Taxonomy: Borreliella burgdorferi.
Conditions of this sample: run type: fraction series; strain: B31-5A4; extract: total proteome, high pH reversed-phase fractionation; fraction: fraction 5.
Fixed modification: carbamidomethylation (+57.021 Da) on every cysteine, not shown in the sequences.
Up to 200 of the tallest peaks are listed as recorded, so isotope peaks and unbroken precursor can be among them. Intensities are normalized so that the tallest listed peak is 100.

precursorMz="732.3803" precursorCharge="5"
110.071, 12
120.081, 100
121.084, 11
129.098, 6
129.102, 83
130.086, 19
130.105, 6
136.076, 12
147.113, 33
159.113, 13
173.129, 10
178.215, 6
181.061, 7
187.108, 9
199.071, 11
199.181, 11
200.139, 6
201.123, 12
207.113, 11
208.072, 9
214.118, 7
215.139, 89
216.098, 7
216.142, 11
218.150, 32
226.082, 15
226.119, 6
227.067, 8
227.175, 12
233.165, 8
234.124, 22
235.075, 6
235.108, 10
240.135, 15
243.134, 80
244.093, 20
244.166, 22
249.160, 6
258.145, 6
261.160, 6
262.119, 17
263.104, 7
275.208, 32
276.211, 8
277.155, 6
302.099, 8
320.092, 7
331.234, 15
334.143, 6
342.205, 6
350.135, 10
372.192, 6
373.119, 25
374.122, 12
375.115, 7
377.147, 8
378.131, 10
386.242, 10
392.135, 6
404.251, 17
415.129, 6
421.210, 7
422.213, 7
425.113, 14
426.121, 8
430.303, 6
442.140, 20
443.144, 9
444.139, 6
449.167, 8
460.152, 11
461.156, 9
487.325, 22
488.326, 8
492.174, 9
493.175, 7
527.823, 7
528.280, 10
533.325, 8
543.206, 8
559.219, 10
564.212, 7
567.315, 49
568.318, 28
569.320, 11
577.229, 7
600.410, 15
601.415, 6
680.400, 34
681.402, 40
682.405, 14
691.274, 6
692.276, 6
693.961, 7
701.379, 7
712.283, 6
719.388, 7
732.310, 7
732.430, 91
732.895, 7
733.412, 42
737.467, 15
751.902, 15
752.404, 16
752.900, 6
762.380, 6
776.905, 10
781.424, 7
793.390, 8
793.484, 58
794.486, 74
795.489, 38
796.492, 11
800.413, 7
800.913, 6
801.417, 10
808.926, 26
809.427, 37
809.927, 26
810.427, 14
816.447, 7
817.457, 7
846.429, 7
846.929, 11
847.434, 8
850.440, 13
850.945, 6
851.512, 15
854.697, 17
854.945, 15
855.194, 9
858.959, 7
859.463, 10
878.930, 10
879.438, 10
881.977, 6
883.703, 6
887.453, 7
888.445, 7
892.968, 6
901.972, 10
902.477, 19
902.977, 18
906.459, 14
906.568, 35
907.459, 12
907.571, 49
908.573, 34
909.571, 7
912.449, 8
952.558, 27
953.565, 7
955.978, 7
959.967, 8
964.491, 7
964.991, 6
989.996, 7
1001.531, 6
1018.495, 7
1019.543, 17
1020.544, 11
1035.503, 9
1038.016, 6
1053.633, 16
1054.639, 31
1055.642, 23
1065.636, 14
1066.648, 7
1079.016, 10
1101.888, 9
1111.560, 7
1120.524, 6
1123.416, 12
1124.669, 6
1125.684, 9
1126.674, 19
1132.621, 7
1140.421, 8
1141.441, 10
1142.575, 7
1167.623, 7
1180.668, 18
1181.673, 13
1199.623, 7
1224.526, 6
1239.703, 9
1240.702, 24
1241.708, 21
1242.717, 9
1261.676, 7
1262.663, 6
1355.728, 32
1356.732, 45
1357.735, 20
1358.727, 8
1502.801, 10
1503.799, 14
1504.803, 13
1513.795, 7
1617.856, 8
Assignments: 147.113 y1 +K | 218.150 y2 +A | 331.234 y3 +I | 430.303 y4 +V | 487.325 y5 +G | 244.166 y5++ | 600.410 y6 +L | 737.467 y7 +H | 851.512 y8 +N | 952.558 y9 +T | 1065.636 y10 +L | 533.325 y10++ | 1180.668 y11 +D | 719.388 y13++ +EQ | 776.905 y14++ +D | 878.930 y16++ +GM[Oxidation] | 1142.575 y21++ | 243.134 b2 +IE | 1035.503 b9 | 1261.676 b11 +IL | 129.102 y1-H2O | 130.086 y1-NH3 | 200.139 y2-H2O | 201.123 y2-NH3 | 846.929 y16-CH4SO++ | 1356.732 b12-H2O | 215.139 a2 | 320.092 int GM[Oxidation]D | 350.135 int SFD | 378.131 int FDD | 422.213 int NHLG | 110.071 imm. H | 120.081 imm. F | 121.084 imm. F isotope | 130.105 y1-H2O isotope | 216.142 a2 isotope | 488.326 y5 isotope | 601.415 y6 isotope | 847.434 y16-CH4SO++ isotope | 879.438 y16++ isotope | 953.565 y9 isotope | 1066.648 y10 isotope | 1181.673 y11 isotope | 1262.663 b11 isotope | 1357.735 b12-H2O isotope | 1358.727 b12-H2O 2nd isotope
Peptide: IEISFDDKSILIKDNGIGM[Oxidation]DEQDLTNHLGVIAK
ID confidence: high
Also possible: -
Modifications: oxidation on M19
Calculated monoisotopic mass: 3656.8607 Da
Backbone bonds with an ion: 18 of 32
Neutral mass: 3656.865 Da
Order not fixed by the main ion series: I1-E2, I3-S9, K13-I17, G18-M19, E21-Q22